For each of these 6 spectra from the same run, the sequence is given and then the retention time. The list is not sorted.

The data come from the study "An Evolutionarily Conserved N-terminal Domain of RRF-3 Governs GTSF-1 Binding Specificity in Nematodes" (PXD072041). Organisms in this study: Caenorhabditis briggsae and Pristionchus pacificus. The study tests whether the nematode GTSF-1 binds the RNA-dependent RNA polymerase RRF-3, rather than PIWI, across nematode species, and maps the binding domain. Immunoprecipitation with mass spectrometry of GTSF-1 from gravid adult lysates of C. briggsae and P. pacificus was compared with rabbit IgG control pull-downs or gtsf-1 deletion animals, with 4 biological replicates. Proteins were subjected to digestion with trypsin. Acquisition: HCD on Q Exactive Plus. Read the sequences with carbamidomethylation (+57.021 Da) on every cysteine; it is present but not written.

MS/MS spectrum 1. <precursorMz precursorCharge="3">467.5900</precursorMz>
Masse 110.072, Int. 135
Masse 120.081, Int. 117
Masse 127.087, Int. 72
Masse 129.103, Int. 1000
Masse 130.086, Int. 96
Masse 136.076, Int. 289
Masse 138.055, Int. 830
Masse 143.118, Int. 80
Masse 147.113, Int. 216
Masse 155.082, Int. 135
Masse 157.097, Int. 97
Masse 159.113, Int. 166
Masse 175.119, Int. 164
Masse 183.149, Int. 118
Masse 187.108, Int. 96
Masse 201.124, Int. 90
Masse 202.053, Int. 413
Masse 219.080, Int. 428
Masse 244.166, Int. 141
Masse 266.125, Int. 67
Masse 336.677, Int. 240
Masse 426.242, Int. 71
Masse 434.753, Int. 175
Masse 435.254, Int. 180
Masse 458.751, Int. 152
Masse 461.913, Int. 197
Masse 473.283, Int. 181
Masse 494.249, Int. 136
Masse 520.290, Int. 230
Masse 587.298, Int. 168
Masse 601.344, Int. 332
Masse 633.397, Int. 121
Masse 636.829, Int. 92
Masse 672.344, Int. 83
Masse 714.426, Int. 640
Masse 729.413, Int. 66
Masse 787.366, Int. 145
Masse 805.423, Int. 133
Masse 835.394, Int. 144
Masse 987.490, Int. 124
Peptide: KVSVTVDYHQPK, confident
Annotated peaks:
Masse 110.072, Int. 135 (imm. H)
Masse 120.081, Int. 117 (none)
Masse 127.087, Int. 72 (none)
Masse 129.103, Int. 1000 (y1-H2O)
Masse 130.086, Int. 96 (y1-NH3)
Masse 136.076, Int. 289 (imm. Y)
Masse 138.055, Int. 830 (none)
Masse 143.118, Int. 80 (none)
Masse 147.113, Int. 216 (y1)
Masse 155.082, Int. 135 (none)
Masse 157.097, Int. 97 (none)
Masse 159.113, Int. 166 (none)
Masse 175.119, Int. 164 (none)
Masse 183.149, Int. 118 (none)
Masse 187.108, Int. 96 (none)
Masse 201.124, Int. 90 (none)
Masse 202.053, Int. 413 (none)
Masse 219.080, Int. 428 (none)
Masse 244.166, Int. 141 (y2)
Masse 266.125, Int. 67 (none)
Masse 336.677, Int. 240 (y5^2)
Masse 426.242, Int. 71 (none)
Masse 434.753, Int. 175 (none)
Masse 435.254, Int. 180 (none)
Masse 458.751, Int. 152 (none)
Masse 461.913, Int. 197 (precursor-NH3^3)
Masse 473.283, Int. 181 (none)
Masse 494.249, Int. 136 (y8^2)
Masse 520.290, Int. 230 (none)
Masse 587.298, Int. 168 (y10^2)
Masse 601.344, Int. 332 (none)
Masse 633.397, Int. 121 (none)
Masse 636.829, Int. 92 (y11^2)
Masse 672.344, Int. 83 (y5)
Masse 714.426, Int. 640 (none)
Masse 729.413, Int. 66 (b7)
Masse 787.366, Int. 145 (y6)
Masse 805.423, Int. 133 (none)
Masse 835.394, Int. 144 (none)
Masse 987.490, Int. 124 (y8)
RT (min): 36.1

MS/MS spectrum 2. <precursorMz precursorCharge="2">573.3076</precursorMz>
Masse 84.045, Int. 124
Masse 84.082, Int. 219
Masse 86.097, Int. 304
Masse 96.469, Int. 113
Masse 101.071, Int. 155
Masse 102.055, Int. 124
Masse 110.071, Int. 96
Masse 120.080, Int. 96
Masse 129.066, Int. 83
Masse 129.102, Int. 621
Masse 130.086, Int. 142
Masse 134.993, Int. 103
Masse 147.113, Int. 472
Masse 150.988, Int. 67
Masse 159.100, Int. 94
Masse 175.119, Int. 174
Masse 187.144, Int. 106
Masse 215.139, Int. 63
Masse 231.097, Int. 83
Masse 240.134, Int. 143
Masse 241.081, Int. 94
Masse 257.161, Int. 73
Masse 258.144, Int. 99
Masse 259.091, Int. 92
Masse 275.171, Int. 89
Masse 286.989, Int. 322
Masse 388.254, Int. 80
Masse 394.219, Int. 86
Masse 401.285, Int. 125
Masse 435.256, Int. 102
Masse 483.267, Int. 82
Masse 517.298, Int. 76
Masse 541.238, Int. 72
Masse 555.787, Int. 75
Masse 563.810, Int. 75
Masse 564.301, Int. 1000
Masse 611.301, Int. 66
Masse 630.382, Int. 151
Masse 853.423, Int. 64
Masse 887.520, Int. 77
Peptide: EEEKIELQK, confident
Annotated peaks:
Masse 84.045, Int. 124 (imm. E-H2O)
Masse 84.082, Int. 219 (imm. K-NH3)
Masse 86.097, Int. 304 (imm. L/I)
Masse 96.469, Int. 113 (none)
Masse 101.071, Int. 155 (imm. Q)
Masse 102.055, Int. 124 (a1)
Masse 110.071, Int. 96 (none)
Masse 120.080, Int. 96 (none)
Masse 129.066, Int. 83 (none)
Masse 129.102, Int. 621 (y1-H2O)
Masse 130.086, Int. 142 (y1-NH3)
Masse 134.993, Int. 103 (none)
Masse 147.113, Int. 472 (y1)
Masse 150.988, Int. 67 (none)
Masse 159.100, Int. 94 (none)
Masse 175.119, Int. 174 (none)
Masse 187.144, Int. 106 (none)
Masse 215.139, Int. 63 (none)
Masse 231.097, Int. 83 (a2)
Masse 240.134, Int. 143 (none)
Masse 241.081, Int. 94 (b2-H2O)
Masse 257.161, Int. 73 (y2-H2O)
Masse 258.144, Int. 99 (y2-NH3)
Masse 259.091, Int. 92 (b2)
Masse 275.171, Int. 89 (y2)
Masse 286.989, Int. 322 (none)
Masse 388.254, Int. 80 (y3)
Masse 394.219, Int. 86 (none)
Masse 401.285, Int. 125 (none)
Masse 435.256, Int. 102 (y7-H2O^2)
Masse 483.267, Int. 82 (none)
Masse 517.298, Int. 76 (y4)
Masse 541.238, Int. 72 (none)
Masse 555.787, Int. 75 (none)
Masse 563.810, Int. 75 (none)
Masse 564.301, Int. 1000 (precursor-H2O^2)
Masse 611.301, Int. 66 (b5-H2O)
Masse 630.382, Int. 151 (y5)
Masse 853.423, Int. 64 (b7-H2O)
Masse 887.520, Int. 77 (y7)
RT (min): 32.1

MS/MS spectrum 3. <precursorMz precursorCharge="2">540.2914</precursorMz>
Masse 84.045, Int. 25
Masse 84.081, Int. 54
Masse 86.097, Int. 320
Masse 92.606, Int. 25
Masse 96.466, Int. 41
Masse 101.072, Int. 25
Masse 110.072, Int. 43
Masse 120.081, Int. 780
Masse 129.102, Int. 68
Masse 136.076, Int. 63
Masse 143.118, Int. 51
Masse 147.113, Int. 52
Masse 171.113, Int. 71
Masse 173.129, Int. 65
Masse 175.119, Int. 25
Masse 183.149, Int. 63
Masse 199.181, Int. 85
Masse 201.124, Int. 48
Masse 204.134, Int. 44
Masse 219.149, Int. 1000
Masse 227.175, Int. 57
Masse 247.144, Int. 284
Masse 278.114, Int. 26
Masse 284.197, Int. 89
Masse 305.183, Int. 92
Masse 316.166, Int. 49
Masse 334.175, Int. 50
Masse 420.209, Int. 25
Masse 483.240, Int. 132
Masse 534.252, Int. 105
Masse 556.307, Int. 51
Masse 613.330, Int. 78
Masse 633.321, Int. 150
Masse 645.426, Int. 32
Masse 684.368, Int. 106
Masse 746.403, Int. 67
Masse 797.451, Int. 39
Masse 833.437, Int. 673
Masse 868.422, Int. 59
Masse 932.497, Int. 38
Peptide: FVSLVNDTGK, confident
Annotated peaks:
Masse 84.045, Int. 25 (none)
Masse 84.081, Int. 54 (imm. K-NH3)
Masse 86.097, Int. 320 (imm. L/I)
Masse 92.606, Int. 25 (none)
Masse 96.466, Int. 41 (none)
Masse 101.072, Int. 25 (none)
Masse 110.072, Int. 43 (none)
Masse 120.081, Int. 780 (imm. F)
Masse 129.102, Int. 68 (y1-H2O)
Masse 136.076, Int. 63 (none)
Masse 143.118, Int. 51 (none)
Masse 147.113, Int. 52 (y1)
Masse 171.113, Int. 71 (none)
Masse 173.129, Int. 65 (internal-SL-CO)
Masse 175.119, Int. 25 (none)
Masse 183.149, Int. 63 (none)
Masse 199.181, Int. 85 (none)
Masse 201.124, Int. 48 (internal-SL)
Masse 204.134, Int. 44 (y2)
Masse 219.149, Int. 1000 (a2)
Masse 227.175, Int. 57 (none)
Masse 247.144, Int. 284 (b2)
Masse 278.114, Int. 26 (none)
Masse 284.197, Int. 89 (none)
Masse 305.183, Int. 92 (y3)
Masse 316.166, Int. 49 (b3-H2O)
Masse 334.175, Int. 50 (b3)
Masse 420.209, Int. 25 (y4)
Masse 483.240, Int. 132 (none)
Masse 534.252, Int. 105 (y5)
Masse 556.307, Int. 51 (none)
Masse 613.330, Int. 78 (none)
Masse 633.321, Int. 150 (y6)
Masse 645.426, Int. 32 (none)
Masse 684.368, Int. 106 (none)
Masse 746.403, Int. 67 (y7)
Masse 797.451, Int. 39 (none)
Masse 833.437, Int. 673 (y8)
Masse 868.422, Int. 59 (none)
Masse 932.497, Int. 38 (y9)
RT (min): 57.8

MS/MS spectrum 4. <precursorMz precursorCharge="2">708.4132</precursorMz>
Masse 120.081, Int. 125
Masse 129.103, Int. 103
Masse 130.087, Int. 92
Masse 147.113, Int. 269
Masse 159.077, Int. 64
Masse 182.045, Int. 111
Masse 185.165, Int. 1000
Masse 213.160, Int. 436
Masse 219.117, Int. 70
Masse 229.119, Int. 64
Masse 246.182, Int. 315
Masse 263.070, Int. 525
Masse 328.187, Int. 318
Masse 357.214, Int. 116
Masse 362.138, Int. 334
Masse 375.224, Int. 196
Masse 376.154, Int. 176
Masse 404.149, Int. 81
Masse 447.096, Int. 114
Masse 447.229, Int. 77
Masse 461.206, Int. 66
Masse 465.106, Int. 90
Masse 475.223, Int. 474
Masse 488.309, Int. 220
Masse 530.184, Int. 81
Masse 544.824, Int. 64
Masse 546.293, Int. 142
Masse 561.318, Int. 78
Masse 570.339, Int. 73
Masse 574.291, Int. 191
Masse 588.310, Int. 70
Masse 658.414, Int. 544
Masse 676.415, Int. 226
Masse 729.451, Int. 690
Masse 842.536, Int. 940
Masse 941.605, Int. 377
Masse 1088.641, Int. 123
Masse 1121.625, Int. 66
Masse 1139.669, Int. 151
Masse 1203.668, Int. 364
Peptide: VLDM(+15.99)VLAGIIEVK, confident
Annotated peaks:
Masse 120.081, Int. 125 (none)
Masse 129.103, Int. 103 (y1-H2O)
Masse 130.087, Int. 92 (y1-NH3)
Masse 147.113, Int. 269 (y1)
Masse 159.077, Int. 64 (none)
Masse 182.045, Int. 111 (none)
Masse 185.165, Int. 1000 (a2)
Masse 213.160, Int. 436 (b2)
Masse 219.117, Int. 70 (none)
Masse 229.119, Int. 64 (internal-LD)
Masse 246.182, Int. 315 (y2)
Masse 263.070, Int. 525 (internal-DM(+15.99))
Masse 328.187, Int. 318 (b3)
Masse 357.214, Int. 116 (y3-H2O)
Masse 362.138, Int. 334 (internal-DM(+15.99)V)
Masse 375.224, Int. 196 (y3)
Masse 376.154, Int. 176 (internal-LDM(+15.99))
Masse 404.149, Int. 81 (none)
Masse 447.096, Int. 114 (none)
Masse 447.229, Int. 77 (a4)
Masse 461.206, Int. 66 (none)
Masse 465.106, Int. 90 (none)
Masse 475.223, Int. 474 (b4)
Masse 488.309, Int. 220 (y4)
Masse 530.184, Int. 81 (none)
Masse 544.824, Int. 64 (y10^2)
Masse 546.293, Int. 142 (a5)
Masse 561.318, Int. 78 (none)
Masse 570.339, Int. 73 (none)
Masse 574.291, Int. 191 (b5)
Masse 588.310, Int. 70 (none)
Masse 658.414, Int. 544 (y6)
Masse 676.415, Int. 226 (precursor-CH4SO^2)
Masse 729.451, Int. 690 (y7)
Masse 842.536, Int. 940 (y8)
Masse 941.605, Int. 377 (y9)
Masse 1088.641, Int. 123 (y10)
Masse 1121.625, Int. 66 (none)
Masse 1139.669, Int. 151 (y11-CH4SO)
Masse 1203.668, Int. 364 (y11)
RT (min): 88.6

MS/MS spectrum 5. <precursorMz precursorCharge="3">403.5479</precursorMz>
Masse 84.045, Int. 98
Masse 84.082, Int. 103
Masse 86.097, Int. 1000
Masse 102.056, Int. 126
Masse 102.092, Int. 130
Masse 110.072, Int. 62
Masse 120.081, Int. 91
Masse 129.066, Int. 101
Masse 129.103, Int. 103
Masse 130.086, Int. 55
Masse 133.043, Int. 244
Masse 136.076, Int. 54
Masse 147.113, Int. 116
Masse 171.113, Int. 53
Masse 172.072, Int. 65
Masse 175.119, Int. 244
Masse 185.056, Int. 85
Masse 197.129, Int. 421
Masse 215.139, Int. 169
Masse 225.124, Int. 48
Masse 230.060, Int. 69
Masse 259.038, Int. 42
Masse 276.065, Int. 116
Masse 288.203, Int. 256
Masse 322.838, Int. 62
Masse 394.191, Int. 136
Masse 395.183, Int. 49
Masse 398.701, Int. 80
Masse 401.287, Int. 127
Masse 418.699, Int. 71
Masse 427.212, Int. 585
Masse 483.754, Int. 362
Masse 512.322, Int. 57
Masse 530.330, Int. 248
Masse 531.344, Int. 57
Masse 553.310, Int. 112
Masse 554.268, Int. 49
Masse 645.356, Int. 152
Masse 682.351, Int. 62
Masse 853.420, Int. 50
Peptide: EILGNESYRK, confident
Annotated peaks:
Masse 84.045, Int. 98 (imm. E-H2O)
Masse 84.082, Int. 103 (imm. K-NH3)
Masse 86.097, Int. 1000 (imm. L/I)
Masse 102.056, Int. 126 (a1)
Masse 102.092, Int. 130 (none)
Masse 110.072, Int. 62 (none)
Masse 120.081, Int. 91 (none)
Masse 129.066, Int. 101 (none)
Masse 129.103, Int. 103 (y1-H2O)
Masse 130.086, Int. 55 (y1-NH3)
Masse 133.043, Int. 244 (none)
Masse 136.076, Int. 54 (imm. Y)
Masse 147.113, Int. 116 (y1)
Masse 171.113, Int. 53 (internal-LG)
Masse 172.072, Int. 65 (internal-GN)
Masse 175.119, Int. 244 (none)
Masse 185.056, Int. 85 (none)
Masse 197.129, Int. 421 (none)
Masse 215.139, Int. 169 (a2)
Masse 225.124, Int. 48 (b2-H2O)
Masse 230.060, Int. 69 (none)
Masse 259.038, Int. 42 (none)
Masse 276.065, Int. 116 (none)
Masse 288.203, Int. 256 (none)
Masse 322.838, Int. 62 (y8^3)
Masse 394.191, Int. 136 (none)
Masse 395.183, Int. 49 (none)
Masse 398.701, Int. 80 (y6^2)
Masse 401.287, Int. 127 (none)
Masse 418.699, Int. 71 (y7-NH3^2)
Masse 427.212, Int. 585 (y7^2)
Masse 483.754, Int. 362 (y8^2)
Masse 512.322, Int. 57 (none)
Masse 530.330, Int. 248 (none)
Masse 531.344, Int. 57 (none)
Masse 553.310, Int. 112 (y4)
Masse 554.268, Int. 49 (none)
Masse 645.356, Int. 152 (none)
Masse 682.351, Int. 62 (y5)
Masse 853.420, Int. 50 (y7)
RT (min): 34.3

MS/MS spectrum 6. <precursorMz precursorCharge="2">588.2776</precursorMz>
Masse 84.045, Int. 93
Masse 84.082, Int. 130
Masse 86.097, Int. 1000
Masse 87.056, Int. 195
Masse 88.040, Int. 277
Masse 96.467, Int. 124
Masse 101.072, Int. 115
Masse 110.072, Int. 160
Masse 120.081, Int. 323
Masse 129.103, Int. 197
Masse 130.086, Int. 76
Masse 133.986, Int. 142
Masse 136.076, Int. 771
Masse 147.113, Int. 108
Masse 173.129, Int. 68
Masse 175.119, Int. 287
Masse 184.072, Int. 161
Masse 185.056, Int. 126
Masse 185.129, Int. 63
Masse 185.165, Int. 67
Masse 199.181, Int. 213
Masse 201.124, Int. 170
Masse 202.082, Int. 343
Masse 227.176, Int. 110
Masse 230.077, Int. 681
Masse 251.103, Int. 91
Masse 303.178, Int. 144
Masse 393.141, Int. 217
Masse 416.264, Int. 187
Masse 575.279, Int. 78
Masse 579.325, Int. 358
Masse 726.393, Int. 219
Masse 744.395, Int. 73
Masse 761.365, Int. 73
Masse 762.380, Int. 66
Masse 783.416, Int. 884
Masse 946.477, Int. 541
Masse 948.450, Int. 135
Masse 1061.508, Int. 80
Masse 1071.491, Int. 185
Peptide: NDYGFYIQR, confident
Annotated peaks:
Masse 84.045, Int. 93 (imm. Q-NH3)
Masse 84.082, Int. 130 (none)
Masse 86.097, Int. 1000 (imm. L/I)
Masse 87.056, Int. 195 (a1)
Masse 88.040, Int. 277 (imm. D)
Masse 96.467, Int. 124 (none)
Masse 101.072, Int. 115 (imm. Q)
Masse 110.072, Int. 160 (none)
Masse 120.081, Int. 323 (imm. F)
Masse 129.103, Int. 197 (none)
Masse 130.086, Int. 76 (none)
Masse 133.986, Int. 142 (none)
Masse 136.076, Int. 771 (imm. Y)
Masse 147.113, Int. 108 (none)
Masse 173.129, Int. 68 (none)
Masse 175.119, Int. 287 (y1)
Masse 184.072, Int. 161 (none)
Masse 185.056, Int. 126 (none)
Masse 185.129, Int. 63 (none)
Masse 185.165, Int. 67 (none)
Masse 199.181, Int. 213 (none)
Masse 201.124, Int. 170 (none)
Masse 202.082, Int. 343 (a2)
Masse 227.176, Int. 110 (none)
Masse 230.077, Int. 681 (b2)
Masse 251.103, Int. 91 (none)
Masse 303.178, Int. 144 (y2)
Masse 393.141, Int. 217 (b3)
Masse 416.264, Int. 187 (y3)
Masse 575.279, Int. 78 (none)
Masse 579.325, Int. 358 (y4)
Masse 726.393, Int. 219 (y5)
Masse 744.395, Int. 73 (none)
Masse 761.365, Int. 73 (none)
Masse 762.380, Int. 66 (none)
Masse 783.416, Int. 884 (y6)
Masse 946.477, Int. 541 (y7)
Masse 948.450, Int. 135 (none)
Masse 1061.508, Int. 80 (y8)
Masse 1071.491, Int. 185 (none)
RT (min): 67.6